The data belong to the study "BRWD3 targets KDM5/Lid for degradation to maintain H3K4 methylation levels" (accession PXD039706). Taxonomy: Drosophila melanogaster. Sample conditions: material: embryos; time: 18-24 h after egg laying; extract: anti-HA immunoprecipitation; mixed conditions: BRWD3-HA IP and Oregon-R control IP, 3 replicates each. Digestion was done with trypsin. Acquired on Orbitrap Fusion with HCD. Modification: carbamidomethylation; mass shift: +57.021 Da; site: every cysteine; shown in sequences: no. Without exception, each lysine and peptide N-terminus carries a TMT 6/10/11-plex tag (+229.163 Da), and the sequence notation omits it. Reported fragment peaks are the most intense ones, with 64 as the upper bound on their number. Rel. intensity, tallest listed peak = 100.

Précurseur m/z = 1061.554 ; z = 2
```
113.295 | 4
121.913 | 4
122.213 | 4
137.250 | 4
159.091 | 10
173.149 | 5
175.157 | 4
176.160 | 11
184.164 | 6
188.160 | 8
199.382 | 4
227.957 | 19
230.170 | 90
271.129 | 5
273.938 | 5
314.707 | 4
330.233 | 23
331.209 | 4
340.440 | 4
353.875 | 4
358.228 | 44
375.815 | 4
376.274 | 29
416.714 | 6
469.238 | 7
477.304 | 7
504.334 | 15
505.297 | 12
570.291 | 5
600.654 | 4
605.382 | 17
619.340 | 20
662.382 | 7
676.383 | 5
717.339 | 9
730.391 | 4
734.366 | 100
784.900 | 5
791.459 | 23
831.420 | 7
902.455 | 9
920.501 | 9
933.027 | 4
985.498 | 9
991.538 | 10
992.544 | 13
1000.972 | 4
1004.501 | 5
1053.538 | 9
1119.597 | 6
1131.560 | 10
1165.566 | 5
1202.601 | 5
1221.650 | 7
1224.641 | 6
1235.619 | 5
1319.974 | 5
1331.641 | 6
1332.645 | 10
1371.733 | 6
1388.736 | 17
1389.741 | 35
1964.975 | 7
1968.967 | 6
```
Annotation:
y1 +K	376.274
y2 +Q	504.334
y3 +T	605.382
y4 +W	791.459
y5 +E	920.501
y6 +A	991.538
y7 +Q	1119.597
y10 +PAT	1388.736
b1 +Q	358.228
b2 +F	505.297
b3 +N	619.340
b4 +D	734.366
b5 +P	831.420
b6 +A	902.455
b8 +TQ	1131.560
b9 +A	1202.601
b10 +E	1331.641
b4-NH3	717.339
b7-H2O	985.498
a1	330.233
a2	477.304
internal PATQA	469.238
Imm-W	159.091
cleaved tag	230.170
Sequences that fit:
1. QFNDPATQAEWTQK, 99%
Calculated mass: 2121.0897 Da; Cleavages seen: 13 of 13; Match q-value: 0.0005; Measured neutral mass: 2121.093 Da; Termini: one end was not made by the enzyme; Residues whose order the peaks leave open: none